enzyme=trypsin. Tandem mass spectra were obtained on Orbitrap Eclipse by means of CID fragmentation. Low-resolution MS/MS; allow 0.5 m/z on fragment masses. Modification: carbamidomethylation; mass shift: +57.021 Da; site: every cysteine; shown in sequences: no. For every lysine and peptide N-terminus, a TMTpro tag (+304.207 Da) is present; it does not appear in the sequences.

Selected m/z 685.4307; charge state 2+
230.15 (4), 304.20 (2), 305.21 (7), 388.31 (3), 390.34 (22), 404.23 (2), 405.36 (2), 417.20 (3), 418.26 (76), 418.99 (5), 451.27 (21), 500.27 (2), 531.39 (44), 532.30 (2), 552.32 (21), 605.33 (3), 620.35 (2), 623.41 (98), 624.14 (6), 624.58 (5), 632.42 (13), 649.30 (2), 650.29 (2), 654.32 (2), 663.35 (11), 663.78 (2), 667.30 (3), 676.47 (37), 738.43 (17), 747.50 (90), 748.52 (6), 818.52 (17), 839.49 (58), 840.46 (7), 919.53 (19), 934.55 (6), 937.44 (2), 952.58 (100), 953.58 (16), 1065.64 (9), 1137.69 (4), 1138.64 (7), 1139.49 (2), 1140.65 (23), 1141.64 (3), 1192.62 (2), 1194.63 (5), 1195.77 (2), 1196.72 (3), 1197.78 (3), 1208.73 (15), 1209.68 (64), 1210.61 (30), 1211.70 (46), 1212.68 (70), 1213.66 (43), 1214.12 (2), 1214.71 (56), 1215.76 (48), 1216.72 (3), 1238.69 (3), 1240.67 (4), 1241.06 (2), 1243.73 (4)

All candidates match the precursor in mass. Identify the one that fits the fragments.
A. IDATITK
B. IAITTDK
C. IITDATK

C. Matched ions (b and y): 7 for A, 5 for B and 12 for C.

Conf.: near certain, 99%
Labelled peaks:
* 390.34 = a_1
* 418.26 = b_1
* 451.27 = y_1
* 531.39 = b_2
* 532.30 = b_2 isotope
* 552.32 = y_2
* 605.33 = y_3-H2O
* 623.41 = y_3
* 632.42 = b_3
* 676.47 = p-H2O^2
* 738.43 = y_4
* 747.50 = b_4
* 748.52 = b_4 isotope
* 818.52 = b_5
* 839.49 = y_5
* 840.46 = y_5 isotope
* 919.53 = b_6
* 934.55 = y_6-H2O
* 952.58 = y_6
* 953.58 = y_6 isotope